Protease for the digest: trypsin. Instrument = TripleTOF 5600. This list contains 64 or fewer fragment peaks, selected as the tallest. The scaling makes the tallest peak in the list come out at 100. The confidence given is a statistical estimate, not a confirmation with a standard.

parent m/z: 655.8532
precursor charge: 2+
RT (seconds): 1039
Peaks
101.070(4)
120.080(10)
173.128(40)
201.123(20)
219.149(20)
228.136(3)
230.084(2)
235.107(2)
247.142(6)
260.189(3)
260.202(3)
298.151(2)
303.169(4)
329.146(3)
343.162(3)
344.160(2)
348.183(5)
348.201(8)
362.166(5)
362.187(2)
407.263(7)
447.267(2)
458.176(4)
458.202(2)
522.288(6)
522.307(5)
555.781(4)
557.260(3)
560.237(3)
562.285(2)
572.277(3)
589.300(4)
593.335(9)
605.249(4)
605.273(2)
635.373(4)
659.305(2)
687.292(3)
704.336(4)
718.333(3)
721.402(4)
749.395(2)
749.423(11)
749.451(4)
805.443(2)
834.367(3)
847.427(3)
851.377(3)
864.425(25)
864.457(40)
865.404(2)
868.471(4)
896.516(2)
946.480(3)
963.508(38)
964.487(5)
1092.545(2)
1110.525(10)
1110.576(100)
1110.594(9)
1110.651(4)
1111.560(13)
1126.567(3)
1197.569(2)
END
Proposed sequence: TVFVDNIDFLK
Match probability: 99%
Mods: none; Molecular formula: C62H95N13O18; Precursor mass error: +0.0 ppm; Intensity explained: 62%
Fragment annotation: [(120.080, "F immonium"), (173.128, "a2+"), (201.123, "b2+"), (219.149, "internal VF-CO"), (247.142, "internal VF"), (329.146, "internal VDN"), (343.162, "internal DNI"), (407.263, "y3+"), (522.288, "y4+"), (562.285, "b5+"), (635.373, "y5+"), (659.305, "b6-NH3+"), (749.423, "y6+"), (847.427, "y7-NH3+"), (864.457, "y7+"), (946.480, "y8-NH3+"), (963.508, "y8+"), (1110.576, "y9+")]